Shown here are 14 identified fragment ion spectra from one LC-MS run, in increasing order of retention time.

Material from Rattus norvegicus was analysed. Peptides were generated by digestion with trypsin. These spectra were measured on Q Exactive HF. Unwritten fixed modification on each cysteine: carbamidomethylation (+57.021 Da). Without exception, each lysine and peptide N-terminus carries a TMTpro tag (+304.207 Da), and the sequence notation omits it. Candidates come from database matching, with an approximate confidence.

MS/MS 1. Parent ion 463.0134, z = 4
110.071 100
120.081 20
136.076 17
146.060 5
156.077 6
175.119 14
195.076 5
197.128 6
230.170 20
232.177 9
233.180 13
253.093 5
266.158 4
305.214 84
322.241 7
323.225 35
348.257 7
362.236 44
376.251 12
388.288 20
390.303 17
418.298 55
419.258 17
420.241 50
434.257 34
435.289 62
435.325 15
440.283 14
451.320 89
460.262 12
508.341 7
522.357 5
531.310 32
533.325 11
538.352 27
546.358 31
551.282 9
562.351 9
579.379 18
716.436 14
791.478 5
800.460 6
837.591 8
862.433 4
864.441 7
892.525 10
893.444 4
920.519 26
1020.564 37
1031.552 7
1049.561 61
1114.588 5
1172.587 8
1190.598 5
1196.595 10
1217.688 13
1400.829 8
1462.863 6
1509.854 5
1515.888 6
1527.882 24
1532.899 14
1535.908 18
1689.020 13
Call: LQLEETDHQK
How sure: secure
Organism: Rattus norvegicus
Precursor neutral mass: 1848.024 Da
Annotated peaks: 110.071 -> imm. H; 451.320 -> y1; 305.214 -> cleaved tag; 418.298 -> b1; 546.358 -> b2; 579.379 -> y2; 390.303 -> a1; 716.436 -> y3; 562.351 -> y2-NH3; 1172.587 -> y7-H2O; 1190.598 -> y7

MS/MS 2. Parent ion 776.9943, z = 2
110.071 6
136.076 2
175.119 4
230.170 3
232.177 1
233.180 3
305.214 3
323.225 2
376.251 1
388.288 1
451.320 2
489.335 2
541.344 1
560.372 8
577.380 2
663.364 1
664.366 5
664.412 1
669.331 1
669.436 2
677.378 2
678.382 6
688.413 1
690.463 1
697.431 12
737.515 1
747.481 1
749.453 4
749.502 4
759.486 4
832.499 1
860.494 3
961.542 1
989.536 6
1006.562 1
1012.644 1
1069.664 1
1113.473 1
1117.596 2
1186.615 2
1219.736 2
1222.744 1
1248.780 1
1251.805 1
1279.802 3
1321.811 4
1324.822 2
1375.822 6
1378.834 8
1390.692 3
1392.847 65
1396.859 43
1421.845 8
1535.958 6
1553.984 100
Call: KQFGPLVR
How sure: probable
Precursor neutral mass: 1551.974 Da
Annotated peaks: 175.119 -> y1; 1279.802 -> b6; 305.214 -> cleaved tag; 737.515 -> b1; 1069.664 -> b4; 541.344 -> y5; 688.413 -> y6; 1012.644 -> b3; 1251.805 -> a6

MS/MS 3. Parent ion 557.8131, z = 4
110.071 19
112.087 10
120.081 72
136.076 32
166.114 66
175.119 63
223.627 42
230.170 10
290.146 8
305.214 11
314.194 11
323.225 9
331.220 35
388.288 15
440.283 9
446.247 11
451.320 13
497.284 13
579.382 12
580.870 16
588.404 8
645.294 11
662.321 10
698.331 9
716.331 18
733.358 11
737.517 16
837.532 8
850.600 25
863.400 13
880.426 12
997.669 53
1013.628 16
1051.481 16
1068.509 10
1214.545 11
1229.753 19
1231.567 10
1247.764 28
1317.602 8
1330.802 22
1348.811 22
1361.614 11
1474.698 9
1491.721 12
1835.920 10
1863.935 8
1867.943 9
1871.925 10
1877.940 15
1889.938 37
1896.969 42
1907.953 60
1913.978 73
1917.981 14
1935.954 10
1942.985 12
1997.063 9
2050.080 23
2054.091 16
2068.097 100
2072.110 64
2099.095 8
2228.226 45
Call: KLFYSTFATDDRR
How sure: secure
Organism: Rattus norvegicus
Precursor neutral mass: 2227.223 Da
Annotated peaks: 120.081 -> imm. F; 166.114 -> y2^2; 175.119 -> y1; 997.669 -> b3; 2228.226 -> precursor; 223.627 -> y3^2; 331.220 -> y2; 136.076 -> imm. Y; 1247.764 -> b5; 850.600 -> b2; 1330.802 -> b6-H2O; 1348.811 -> b6; 1229.753 -> b5-H2O; 716.331 -> y6-NH3; 580.870 -> b4^2; 1051.481 -> y9-NH3; 737.517 -> b1; 863.400 -> y7-NH3; 1491.721 -> y12; 880.426 -> y7; 314.194 -> y2-NH3; 305.214 -> cleaved tag; 446.247 -> y3; 645.294 -> y5-NH3; 1214.545 -> y10-NH3; 733.358 -> y6; 1361.614 -> y11-NH3; 112.087 -> imm. R-NH3; 1231.567 -> y10; 662.321 -> y5; 1068.509 -> y9; 1474.698 -> y12-NH3

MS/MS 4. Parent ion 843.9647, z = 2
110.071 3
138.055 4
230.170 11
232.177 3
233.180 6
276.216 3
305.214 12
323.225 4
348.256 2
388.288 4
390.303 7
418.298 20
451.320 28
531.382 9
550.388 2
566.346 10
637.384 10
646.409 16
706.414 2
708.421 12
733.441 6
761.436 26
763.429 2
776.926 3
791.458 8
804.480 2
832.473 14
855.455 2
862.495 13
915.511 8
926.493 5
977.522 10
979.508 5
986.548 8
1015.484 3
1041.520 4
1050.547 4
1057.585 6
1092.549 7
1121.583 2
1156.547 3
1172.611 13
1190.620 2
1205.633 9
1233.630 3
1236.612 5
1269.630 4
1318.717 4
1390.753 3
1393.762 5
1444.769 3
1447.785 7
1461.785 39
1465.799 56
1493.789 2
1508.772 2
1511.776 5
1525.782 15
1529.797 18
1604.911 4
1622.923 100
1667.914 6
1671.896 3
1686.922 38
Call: LLDDAM[+15.9949]AADK
How sure: secure
Precursor neutral mass: 1685.915 Da
Annotated peaks: 1686.922 -> precursor; 451.320 -> y1; 761.436 -> b4; 418.298 -> b1; 646.409 -> b3; 832.473 -> b5; 1172.611 -> b9-CH4SO; 862.495 -> y6-CH4SO; 708.421 -> y4; 305.214 -> cleaved tag; 977.522 -> y7-CH4SO; 566.346 -> y2; 637.384 -> y3; 1205.633 -> y9-CH4SO; 531.382 -> b2; 915.511 -> b6-CH4SO; 986.548 -> b7-CH4SO; 791.458 -> y5-CH4SO; 390.303 -> a1; 1092.549 -> y8-CH4SO; 733.441 -> a4; 1057.585 -> b8-CH4SO; 979.508 -> b6; 1236.612 -> b9; 926.493 -> y6; 1041.520 -> y7; 1050.547 -> b7; 1269.630 -> y9; 1156.547 -> y8; 1121.583 -> b8; 855.455 -> y5; 804.480 -> a5

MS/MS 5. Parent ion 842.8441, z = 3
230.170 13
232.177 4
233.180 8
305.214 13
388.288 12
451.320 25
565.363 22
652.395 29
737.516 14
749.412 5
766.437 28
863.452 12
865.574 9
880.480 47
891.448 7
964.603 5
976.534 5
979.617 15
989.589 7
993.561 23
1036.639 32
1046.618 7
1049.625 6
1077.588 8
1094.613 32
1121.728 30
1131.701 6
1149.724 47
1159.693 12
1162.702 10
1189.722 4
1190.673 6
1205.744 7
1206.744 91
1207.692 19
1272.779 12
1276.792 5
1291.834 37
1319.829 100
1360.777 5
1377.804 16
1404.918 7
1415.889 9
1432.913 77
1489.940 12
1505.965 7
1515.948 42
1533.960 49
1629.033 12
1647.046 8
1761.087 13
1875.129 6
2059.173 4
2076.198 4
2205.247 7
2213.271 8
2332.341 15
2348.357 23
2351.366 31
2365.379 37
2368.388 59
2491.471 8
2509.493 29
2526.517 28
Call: KQNGIGILTLNNSNK
How sure: secure
Organism: Rattus norvegicus
Precursor neutral mass: 2525.510 Da
Annotated peaks: 1319.829 -> b7; 1206.744 -> b6; 1432.913 -> b8; 1533.960 -> b9; 880.480 -> y5; 1149.724 -> b5; 1515.948 -> b9-H2O; 1291.834 -> a7; 1094.613 -> y7; 1036.639 -> b4; 1121.728 -> a5; 652.395 -> y3; 766.437 -> y4; 2526.517 -> precursor; 451.320 -> y1; 993.561 -> y6; 565.363 -> y2; 1207.692 -> y8; 1377.804 -> y10; 979.617 -> b3; 737.516 -> b1; 305.214 -> cleaved tag; 1761.087 -> b11; 1629.033 -> b10-H2O; 863.452 -> y5-NH3; 865.574 -> b2; 1415.889 -> b8-NH3; 1647.046 -> b10; 1077.588 -> y7-NH3; 1404.918 -> a8; 1505.965 -> a9; 1190.673 -> y8-NH3; 1875.129 -> b12; 976.534 -> y6-NH3; 1360.777 -> y10-NH3; 749.412 -> y4-NH3; 2076.198 -> b14; 2059.173 -> b14-NH3; 1189.722 -> b6-NH3

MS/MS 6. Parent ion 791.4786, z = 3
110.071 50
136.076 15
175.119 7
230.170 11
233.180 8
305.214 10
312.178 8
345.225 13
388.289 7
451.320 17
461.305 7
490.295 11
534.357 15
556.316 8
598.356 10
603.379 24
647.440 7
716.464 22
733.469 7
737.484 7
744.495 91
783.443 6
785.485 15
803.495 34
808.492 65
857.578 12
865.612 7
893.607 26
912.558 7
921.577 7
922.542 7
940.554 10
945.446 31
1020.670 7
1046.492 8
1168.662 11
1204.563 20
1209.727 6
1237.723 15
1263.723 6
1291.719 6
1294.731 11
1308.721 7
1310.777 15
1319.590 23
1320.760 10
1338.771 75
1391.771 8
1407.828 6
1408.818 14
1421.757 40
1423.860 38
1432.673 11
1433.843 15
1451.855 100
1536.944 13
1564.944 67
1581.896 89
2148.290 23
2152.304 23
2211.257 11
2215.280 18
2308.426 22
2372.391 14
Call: GVKPSCTIIPLM[+15.9949]K
How sure: secure
Organism: Rattus norvegicus
Precursor neutral mass: 2371.414 Da
Annotated peaks: 1451.855 -> b8; 744.495 -> y4-CH4SO; 1338.771 -> b7; 1564.944 -> b9; 808.492 -> y4; 1423.860 -> a8; 893.607 -> b3; 451.320 -> y1; 534.357 -> y2-CH4SO; 1433.843 -> b8-H2O; 1310.777 -> a7; 1237.723 -> b6; 1536.944 -> a9; 857.578 -> y5-CH4SO; 305.214 -> cleaved tag; 598.356 -> y2; 1320.760 -> b7-H2O; 921.577 -> y5; 647.440 -> y3-CH4SO; 461.305 -> b2; 865.612 -> a3; 1209.727 -> a6
Another precursor seems to contribute: NALISHLDGTTPVCEDIGR (3+), giving 175.119 -> y1; 345.225 -> y3; 490.295 -> b2; 603.379 -> b3; 716.464 -> b4; 803.495 -> b5; 940.554 -> b6; 945.446 -> y8; 1046.492 -> y9; 1168.662 -> b8; 1204.563 -> y11; 1319.590 -> y12; 1432.673 -> y13

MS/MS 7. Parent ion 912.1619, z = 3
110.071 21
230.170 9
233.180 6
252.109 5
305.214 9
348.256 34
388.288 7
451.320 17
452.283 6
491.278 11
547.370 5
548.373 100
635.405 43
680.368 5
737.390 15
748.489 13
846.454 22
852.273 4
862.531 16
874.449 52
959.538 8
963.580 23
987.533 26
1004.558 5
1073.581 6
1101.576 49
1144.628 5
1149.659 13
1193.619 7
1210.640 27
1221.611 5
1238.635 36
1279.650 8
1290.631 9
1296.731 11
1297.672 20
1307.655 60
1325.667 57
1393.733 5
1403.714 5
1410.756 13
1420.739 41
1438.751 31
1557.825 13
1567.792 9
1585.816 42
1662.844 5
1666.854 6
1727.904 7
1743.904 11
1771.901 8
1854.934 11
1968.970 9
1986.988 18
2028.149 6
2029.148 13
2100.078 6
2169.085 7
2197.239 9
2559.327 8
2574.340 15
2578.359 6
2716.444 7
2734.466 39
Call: FNGGGHINHSIFWTNLSPK
How sure: secure
Organism: Rattus norvegicus
Precursor neutral mass: 2733.464 Da
Annotated peaks: 548.373 -> y2; 1307.655 -> b10-H2O; 1325.667 -> b10; 874.449 -> b6; 1101.576 -> b8; 635.405 -> y3; 1585.816 -> b12; 1420.739 -> b11-H2O; 2734.466 -> precursor; 1238.635 -> b9; 1438.751 -> b11; 1210.640 -> a9; 987.533 -> b7; 963.580 -> y6; 846.454 -> a6; 110.071 -> imm. H; 1297.672 -> a10; 1986.988 -> b15; 451.320 -> y1; 862.531 -> y5; 737.390 -> b5; 1410.756 -> a11; 748.489 -> y4; 1149.659 -> y7; 1557.825 -> a12; 1296.731 -> y8; 1854.934 -> b14-H2O; 1743.904 -> a13; 305.214 -> cleaved tag; 1968.970 -> b15-H2O; 1771.901 -> b13; 959.538 -> a7; 2169.085 -> b17-H2O; 2100.078 -> b16; 452.283 -> b1; 1073.581 -> a8; 1221.611 -> b9-NH3; 252.109 -> int. NH; 680.368 -> b4

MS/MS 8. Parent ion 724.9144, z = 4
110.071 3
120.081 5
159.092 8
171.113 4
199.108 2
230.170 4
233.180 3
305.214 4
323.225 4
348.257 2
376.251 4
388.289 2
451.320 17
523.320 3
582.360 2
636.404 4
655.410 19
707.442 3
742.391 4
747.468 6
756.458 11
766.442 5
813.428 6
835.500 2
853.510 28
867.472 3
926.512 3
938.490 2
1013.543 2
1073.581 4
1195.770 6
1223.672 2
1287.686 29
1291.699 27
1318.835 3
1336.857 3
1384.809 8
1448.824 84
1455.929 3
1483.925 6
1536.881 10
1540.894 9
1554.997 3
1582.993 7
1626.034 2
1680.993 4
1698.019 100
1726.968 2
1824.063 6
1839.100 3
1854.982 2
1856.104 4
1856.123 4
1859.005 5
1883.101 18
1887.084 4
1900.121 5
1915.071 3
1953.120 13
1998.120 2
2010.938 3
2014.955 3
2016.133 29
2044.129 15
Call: TKRTIQFVDWCPTGFK
How sure: secure
Precursor neutral mass: 2895.628 Da
Annotated peaks: 1698.019 -> b9; 1448.824 -> precursor^2; 2016.133 -> a11; 853.510 -> y5; 655.410 -> y3; 451.320 -> y1; 2044.129 -> b11; 756.458 -> y4; 159.092 -> imm. W; 1582.993 -> b8; 1483.925 -> b7; 120.081 -> imm. F; 1680.993 -> b9-NH3; 305.214 -> cleaved tag; 1455.929 -> a7; 1554.997 -> a8; 1318.835 -> b6-H2O; 1336.857 -> b6; 835.500 -> y5-H2O; 1013.543 -> y6; 1223.672 -> b15^2

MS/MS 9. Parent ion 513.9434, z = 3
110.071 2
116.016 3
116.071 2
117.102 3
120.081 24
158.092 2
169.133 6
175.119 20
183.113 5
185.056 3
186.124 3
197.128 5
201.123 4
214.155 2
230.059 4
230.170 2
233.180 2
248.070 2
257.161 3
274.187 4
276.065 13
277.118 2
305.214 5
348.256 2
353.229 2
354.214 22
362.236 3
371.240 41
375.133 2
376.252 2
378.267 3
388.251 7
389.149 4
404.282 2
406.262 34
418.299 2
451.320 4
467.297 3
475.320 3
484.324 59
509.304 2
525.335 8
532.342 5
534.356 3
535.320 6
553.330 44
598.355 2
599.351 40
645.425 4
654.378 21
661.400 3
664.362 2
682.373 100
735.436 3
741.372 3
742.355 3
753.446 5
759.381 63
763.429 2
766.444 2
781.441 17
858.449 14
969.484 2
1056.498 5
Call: TFEVCDLPVR
How sure: secure
Organism: Rattus norvegicus
Precursor neutral mass: 1538.808 Da
Annotated peaks: 682.373 -> b3; 759.381 -> y6; 484.324 -> y4; 553.330 -> b2; 371.240 -> y3; 599.351 -> y5; 406.262 -> b1; 120.081 -> imm. F; 354.214 -> y3-NH3; 654.378 -> a3; 175.119 -> y1; 781.441 -> b4; 858.449 -> y7; 276.065 -> int. CD; 525.335 -> a2; 169.133 -> int. PV-CO; 535.320 -> b2-H2O; 753.446 -> a4; 1056.498 -> b6; 197.128 -> int. PV; 305.214 -> cleaved tag; 389.149 -> int. EVC; 274.187 -> y2; 742.355 -> y6-NH3; 378.267 -> a1; 741.372 -> y6-H2O; 186.124 -> y3^2; 257.161 -> y2-NH3; 467.297 -> y4-NH3; 375.133 -> int. VCD; 763.429 -> b4-H2O; 277.118 -> int. FE; 158.092 -> y1-NH3; 248.070 -> int. CD-CO; 664.362 -> b3-H2O; 969.484 -> y8-H2O; 353.229 -> y3-H2O

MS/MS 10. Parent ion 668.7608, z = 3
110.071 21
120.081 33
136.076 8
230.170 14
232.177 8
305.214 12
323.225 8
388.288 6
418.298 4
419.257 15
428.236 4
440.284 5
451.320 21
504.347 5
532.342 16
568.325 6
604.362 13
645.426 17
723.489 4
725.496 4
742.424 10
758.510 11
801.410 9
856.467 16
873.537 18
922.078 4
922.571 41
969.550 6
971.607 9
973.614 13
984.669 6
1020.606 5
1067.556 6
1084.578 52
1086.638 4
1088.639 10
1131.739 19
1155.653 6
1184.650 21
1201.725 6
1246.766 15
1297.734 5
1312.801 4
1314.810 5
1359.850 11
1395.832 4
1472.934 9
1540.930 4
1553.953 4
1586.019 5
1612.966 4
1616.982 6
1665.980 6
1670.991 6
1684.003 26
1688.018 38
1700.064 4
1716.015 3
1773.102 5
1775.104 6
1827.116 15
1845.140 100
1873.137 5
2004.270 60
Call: NILIDFTKK
How sure: secure
Organism: Rattus norvegicus
Precursor neutral mass: 2003.261 Da
Annotated peaks: 2004.270 -> precursor; 120.081 -> imm. F; 451.320 -> y1; 1131.739 -> y4; 873.537 -> b5; 645.426 -> b3; 532.342 -> b2; 419.257 -> b1; 1246.766 -> y5; 305.214 -> cleaved tag; 1359.850 -> y6; 758.510 -> b4; 1472.934 -> y7; 984.669 -> y3; 1020.606 -> b6; 504.347 -> a2; 1586.019 -> y8; 1553.953 -> b8

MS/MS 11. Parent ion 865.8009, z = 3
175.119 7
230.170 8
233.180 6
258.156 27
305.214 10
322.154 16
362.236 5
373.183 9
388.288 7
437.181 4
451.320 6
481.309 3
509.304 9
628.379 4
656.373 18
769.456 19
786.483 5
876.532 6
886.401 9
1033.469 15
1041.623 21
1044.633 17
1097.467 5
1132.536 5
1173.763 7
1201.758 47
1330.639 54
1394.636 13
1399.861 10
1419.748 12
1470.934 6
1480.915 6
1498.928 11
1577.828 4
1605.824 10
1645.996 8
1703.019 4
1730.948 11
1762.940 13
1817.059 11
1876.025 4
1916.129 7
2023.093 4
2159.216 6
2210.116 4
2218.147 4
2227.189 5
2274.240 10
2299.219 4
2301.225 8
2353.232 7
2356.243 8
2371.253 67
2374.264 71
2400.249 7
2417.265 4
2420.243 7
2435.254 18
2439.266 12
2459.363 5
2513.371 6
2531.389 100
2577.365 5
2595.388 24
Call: GFFIKPTVFGNVQDDM[+15.9949]R
How sure: secure
Organism: Rattus norvegicus
Precursor neutral mass: 2594.381 Da
Annotated peaks: 1330.639 -> y12-CH4SO; 1201.758 -> b5; 258.156 -> y2-CH4SO; 2595.388 -> precursor; 769.456 -> b4; 656.373 -> b3; 322.154 -> y2; 1033.469 -> y9-CH4SO; 1762.940 -> y13-CH4SO; 1394.636 -> y12; 1817.059 -> b11; 1498.928 -> b8; 2274.240 -> b15; 305.214 -> cleaved tag; 1399.861 -> b7; 886.401 -> y8-CH4SO; 373.183 -> y3-CH4SO; 509.304 -> b2; 1645.996 -> b9; 1173.763 -> a5; 1916.129 -> b12; 175.119 -> y1; 1470.934 -> a8; 1480.915 -> b8-H2O; 2159.216 -> b14; 362.236 -> b1; 1097.467 -> y9; 1132.536 -> y10-CH4SO; 437.181 -> y3; 628.379 -> a3; 2023.093 -> y15-CH4SO; 1876.025 -> y14-CH4SO; 1703.019 -> b10; 481.309 -> a2

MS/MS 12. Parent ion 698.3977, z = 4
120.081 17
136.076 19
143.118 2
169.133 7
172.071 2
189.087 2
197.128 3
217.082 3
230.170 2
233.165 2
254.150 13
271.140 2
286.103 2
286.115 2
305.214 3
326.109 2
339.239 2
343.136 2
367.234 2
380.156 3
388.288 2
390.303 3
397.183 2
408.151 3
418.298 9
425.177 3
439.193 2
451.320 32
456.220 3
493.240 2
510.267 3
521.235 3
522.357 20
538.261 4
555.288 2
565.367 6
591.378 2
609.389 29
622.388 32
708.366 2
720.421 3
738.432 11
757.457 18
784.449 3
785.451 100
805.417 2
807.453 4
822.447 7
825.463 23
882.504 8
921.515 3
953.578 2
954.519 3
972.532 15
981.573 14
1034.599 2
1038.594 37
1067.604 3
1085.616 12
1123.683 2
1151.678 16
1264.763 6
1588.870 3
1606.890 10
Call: IFGYPVGIIGNNGVLFSESAK
How sure: secure
Precursor neutral mass: 2789.562 Da
Annotated peaks: 785.451 -> b4; 1038.594 -> b7; 451.320 -> y1; 622.388 -> b3; 609.389 -> y3; 825.463 -> y5; 522.357 -> y2; 136.076 -> imm. Y; 757.457 -> a4; 120.081 -> imm. F; 1151.678 -> b8; 972.532 -> y6; 981.573 -> b6; 254.150 -> int. PVG; 1085.616 -> y7; 738.432 -> y4; 1606.890 -> b13; 418.298 -> b1; 882.504 -> b5; 169.133 -> int. PV-CO; 565.367 -> b2; 1264.763 -> b9; 807.453 -> y5-H2O; 305.214 -> cleaved tag; 954.519 -> y6-H2O; 217.082 -> int. SE; 720.421 -> y4-H2O; 1067.604 -> y7-H2O; 1588.870 -> b13-H2O; 390.303 -> a1; 197.128 -> int. PV; 343.136 -> int. GNNG; 367.234 -> int. PVGI; 1123.683 -> a8; 953.578 -> a6; 286.115 -> int. GNN; 271.140 -> int. NGV; 189.087 -> int. SE-CO; 172.071 -> int. GN; 591.378 -> y3-H2O

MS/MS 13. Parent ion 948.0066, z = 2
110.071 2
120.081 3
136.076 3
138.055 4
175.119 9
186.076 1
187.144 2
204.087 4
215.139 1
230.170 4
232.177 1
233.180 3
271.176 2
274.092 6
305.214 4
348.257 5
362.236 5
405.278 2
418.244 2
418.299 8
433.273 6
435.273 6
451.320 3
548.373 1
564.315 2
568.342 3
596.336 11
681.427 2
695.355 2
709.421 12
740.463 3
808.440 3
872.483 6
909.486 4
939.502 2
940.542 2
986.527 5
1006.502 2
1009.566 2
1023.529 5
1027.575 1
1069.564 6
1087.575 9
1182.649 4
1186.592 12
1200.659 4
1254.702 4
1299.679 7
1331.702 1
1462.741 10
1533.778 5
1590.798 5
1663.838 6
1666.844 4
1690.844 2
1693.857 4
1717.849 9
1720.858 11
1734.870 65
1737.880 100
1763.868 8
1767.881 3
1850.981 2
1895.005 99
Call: GAYIYNTLMEFIR
How sure: secure
Precursor neutral mass: 1893.999 Da
Annotated peaks: 1895.005 -> precursor; 709.421 -> b4; 1186.592 -> y9; 596.336 -> b3; 1462.741 -> y11; 1087.575 -> b7; 175.119 -> y1; 1299.679 -> y10; 1069.564 -> b7-H2O; 433.273 -> b2; 435.273 -> y3; 872.483 -> b5; 1023.529 -> y8; 362.236 -> b1; 1533.778 -> y12; 1590.798 -> b11-NH3; 986.527 -> b6; 1182.649 -> b8-H2O; 1200.659 -> b8; 305.214 -> cleaved tag; 909.486 -> y7; 136.076 -> imm. Y; 120.081 -> imm. F; 808.440 -> y6; 568.342 -> a3; 695.355 -> y5; 405.278 -> a2; 1006.502 -> y8-NH3; 939.502 -> precursor-NH3^2; 681.427 -> a4; 271.176 -> y2-NH3; 564.315 -> y4; 418.244 -> y3-NH3; 1331.702 -> b9

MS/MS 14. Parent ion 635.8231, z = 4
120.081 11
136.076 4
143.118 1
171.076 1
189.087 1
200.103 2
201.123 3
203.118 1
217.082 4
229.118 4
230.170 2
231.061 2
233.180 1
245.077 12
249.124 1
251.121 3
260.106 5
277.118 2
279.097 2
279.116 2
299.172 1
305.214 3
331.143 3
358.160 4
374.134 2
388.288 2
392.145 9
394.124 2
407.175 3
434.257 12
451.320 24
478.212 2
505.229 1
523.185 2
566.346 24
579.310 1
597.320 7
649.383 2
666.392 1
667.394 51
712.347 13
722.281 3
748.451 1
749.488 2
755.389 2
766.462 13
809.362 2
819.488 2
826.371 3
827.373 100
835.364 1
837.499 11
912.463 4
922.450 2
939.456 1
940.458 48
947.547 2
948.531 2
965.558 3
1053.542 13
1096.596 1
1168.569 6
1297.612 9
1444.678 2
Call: EYDDLLDEFMQAVTDK
How sure: secure
Precursor neutral mass: 2539.263 Da
Annotated peaks: 827.373 -> b4; 667.394 -> y3; 940.458 -> b5; 451.320 -> y1; 566.346 -> y2; 766.462 -> y4; 1053.542 -> b6; 712.347 -> b3; 434.257 -> b1; 245.077 -> int. DE; 837.499 -> y5; 120.081 -> imm. F; 392.145 -> int. DEF; 1297.612 -> b8; 597.320 -> b2; 1168.569 -> b7; 260.106 -> int. MQ; 217.082 -> int. TD; 229.118 -> int. DL; 912.463 -> a5; 136.076 -> imm. Y; 358.160 -> int. LDE; 331.143 -> int. MQA; 305.214 -> cleaved tag; 407.175 -> int. FMQ; 251.121 -> int. FM-CO; 965.558 -> y6; 201.123 -> int. VT; 200.103 -> int. QA; 1444.678 -> b9; 649.383 -> y3-H2O; 523.185 -> int. DEFM; 947.547 -> y6-H2O; 819.488 -> y5-H2O; 948.531 -> y6-NH3; 231.061 -> int. DD; 277.118 -> int. EF; 394.124 -> int. YDD; 279.097 -> int. YD; 279.116 -> int. FM; 809.362 -> b4-H2O; 374.134 -> int. DEF-H2O; 922.450 -> b5-H2O; 478.212 -> int. FMQA; 748.451 -> y4-H2O; 505.229 -> int. LDEF; 189.087 -> int. TD-CO; 579.310 -> b2-H2O; 1096.596 -> y7; 299.172 -> int. QAV; 249.124 -> int. EF-CO